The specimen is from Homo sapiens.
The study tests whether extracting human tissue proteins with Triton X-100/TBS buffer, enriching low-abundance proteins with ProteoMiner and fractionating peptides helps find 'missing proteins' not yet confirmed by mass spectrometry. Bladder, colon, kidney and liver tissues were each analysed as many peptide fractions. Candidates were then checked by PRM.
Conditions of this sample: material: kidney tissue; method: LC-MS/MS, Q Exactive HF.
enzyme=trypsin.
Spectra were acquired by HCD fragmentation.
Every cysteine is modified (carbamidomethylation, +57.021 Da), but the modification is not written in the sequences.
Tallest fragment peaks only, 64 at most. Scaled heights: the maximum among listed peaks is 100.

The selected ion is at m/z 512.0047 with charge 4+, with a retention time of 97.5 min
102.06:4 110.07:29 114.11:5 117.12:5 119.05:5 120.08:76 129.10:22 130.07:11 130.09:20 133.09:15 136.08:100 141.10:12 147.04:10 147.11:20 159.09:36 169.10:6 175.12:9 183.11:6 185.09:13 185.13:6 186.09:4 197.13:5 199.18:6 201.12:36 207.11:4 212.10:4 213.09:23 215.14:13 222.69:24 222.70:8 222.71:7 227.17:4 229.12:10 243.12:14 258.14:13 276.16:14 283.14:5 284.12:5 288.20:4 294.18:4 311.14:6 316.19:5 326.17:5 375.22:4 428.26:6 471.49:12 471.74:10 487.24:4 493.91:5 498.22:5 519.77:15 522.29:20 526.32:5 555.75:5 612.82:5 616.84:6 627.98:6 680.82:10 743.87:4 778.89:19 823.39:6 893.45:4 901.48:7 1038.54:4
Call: YPDLANFWHELHFVEK, probability 99%
Modified residues: none; Elemental formula: C99H133N23O25; Theoretical neutral mass: 2043.9843 Da; Source protein: Formin-like protein 3 (FMNL3, Q8IVF7); Protein positions: 820-835; Precursor neutral mass: 2043.990 Da; Residues the ladder does not order: P2-L4, A5-F7, E10-H12
Annotation:
102.06: Imm-E
110.07: Imm-H
120.08: Imm-F
129.10: y1-H2O
130.07: y2-NH3++
130.09: y1-NH3
136.08: Imm-Y
147.11: y1
159.09: Imm-W
185.09: int PD-CO
185.13: int LA
186.09: int AN
201.12: int DL-CO
213.09: int PD
229.12: int DL
258.14: y2-H2O
276.16: y2
326.17: int PDL
375.22: y3
519.77: y8++
522.29: y4
612.82: y9++
627.98: y15+++
778.89: y12++
901.48: y7
1038.54: y8